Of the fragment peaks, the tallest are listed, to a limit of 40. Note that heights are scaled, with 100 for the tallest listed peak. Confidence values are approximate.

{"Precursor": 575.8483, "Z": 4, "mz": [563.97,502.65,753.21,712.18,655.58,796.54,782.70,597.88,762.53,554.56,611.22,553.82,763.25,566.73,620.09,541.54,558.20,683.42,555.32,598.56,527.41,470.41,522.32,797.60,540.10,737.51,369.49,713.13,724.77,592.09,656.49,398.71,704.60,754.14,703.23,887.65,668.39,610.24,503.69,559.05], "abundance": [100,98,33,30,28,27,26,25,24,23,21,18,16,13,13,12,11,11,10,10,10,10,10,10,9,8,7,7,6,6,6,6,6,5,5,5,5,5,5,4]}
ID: KPSSAIVLPNVISKEPLGPVVR [90%]
Mods: none
Intensity explained: 46%
Bond coverage: 8 of 21
Neutral mass: 2299.364 Da
Residues whose order the peaks leave open: K1-V7, N10-V11, S13-E15, P16-L17, P19-R22
Fragment assignments: {"502.65": "y(14)+++", "753.21": "y(14)++", "796.54": "b(8)", "782.70": "b(15)++", "597.88": "y(11)++", "553.82": "b(11)++", "541.54": "y(10)++", "683.42": "b(7)", "527.41": "y(5)", "470.41": "y(4)", "522.32": "b(15)+++", "797.60": "b(8) isotope", "737.51": "y(7)", "369.49": "y(7)++", "704.60": "y(13)++", "887.65": "b(17)++"}

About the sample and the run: Species in the dataset: Bathymodiolus thermophilus and Bathymodiolus azoricus. The sample: material: gill tissue. The protease used was trypsin. Expect fragment mass errors of up to 0.5 m/z.